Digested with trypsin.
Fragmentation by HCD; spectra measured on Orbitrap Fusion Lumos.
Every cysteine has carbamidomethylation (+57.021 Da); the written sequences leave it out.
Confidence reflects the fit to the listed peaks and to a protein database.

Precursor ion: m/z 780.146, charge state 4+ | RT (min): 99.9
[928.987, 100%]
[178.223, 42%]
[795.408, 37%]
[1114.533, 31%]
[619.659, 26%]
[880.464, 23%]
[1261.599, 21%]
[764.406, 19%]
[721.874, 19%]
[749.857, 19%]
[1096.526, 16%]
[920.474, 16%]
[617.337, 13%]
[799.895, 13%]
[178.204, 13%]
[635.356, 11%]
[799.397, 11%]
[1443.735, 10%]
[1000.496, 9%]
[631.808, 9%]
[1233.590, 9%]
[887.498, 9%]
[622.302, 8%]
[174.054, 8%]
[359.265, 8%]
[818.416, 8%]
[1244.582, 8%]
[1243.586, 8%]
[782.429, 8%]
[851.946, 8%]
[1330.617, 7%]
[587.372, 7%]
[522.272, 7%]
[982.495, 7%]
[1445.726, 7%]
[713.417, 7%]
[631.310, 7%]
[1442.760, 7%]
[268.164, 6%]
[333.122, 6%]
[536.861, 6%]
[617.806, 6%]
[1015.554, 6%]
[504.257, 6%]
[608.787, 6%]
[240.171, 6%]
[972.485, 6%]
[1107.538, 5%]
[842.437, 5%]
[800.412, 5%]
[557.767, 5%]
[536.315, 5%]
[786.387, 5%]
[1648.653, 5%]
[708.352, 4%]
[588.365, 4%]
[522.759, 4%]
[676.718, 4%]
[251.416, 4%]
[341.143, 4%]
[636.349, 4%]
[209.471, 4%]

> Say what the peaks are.
359.265: y3, 587.372: y5, 887.498: y7, 1015.554: y8, 636.349: y10^2, 1442.760: y12, 721.874: y12^2, 795.408: y13^2, 851.946: y14^2, 880.464: y15^2, 928.987: y16^2, 619.659: y16^3, 522.272: b5, 635.356: b6, 782.429: b7, 1000.496: b8, 1114.533: b9, 557.767: b9^2, 1261.599: b10, 631.310: b10^2, 708.352: b12^2, 786.387: y13-H2O^2, 920.474: y16-NH3^2, 1233.590: y20-NH3^2, 504.257: b5-H2O, 617.337: b6-H2O, 764.406: b7-H2O, 982.495: b8-H2O, 1096.526: b9-H2O, 1243.586: b10-H2O, 1244.582: b10-NH3, 622.302: b10-H2O^2, 1107.538: b19-NH3^2, 268.164: int(PGI), 333.122: int(W[Dioxidation]N), 631.808: b10^2 13C

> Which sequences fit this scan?
EAALHIFW[Dioxidation]NFPGIFGNQQQHYLDVIK
ID confidence: strong, 90%
Other contenders: none close

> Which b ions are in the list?
b5, b6, b7, b8, b9, b10 and b12.

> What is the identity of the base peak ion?
The ion y16^2 gives the peak at m/z 928.987; it corresponds to the last 16 residues (PGIFGNQQQHYLDVIK), charge 2+.

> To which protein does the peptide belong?
Importin-5 (IPO5, O00410), residues 149 to 174.

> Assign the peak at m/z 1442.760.
Assignment for m/z 1442.760: y12, i.e. the last 12 residues (GNQQQHYLDVIK), charge 1+.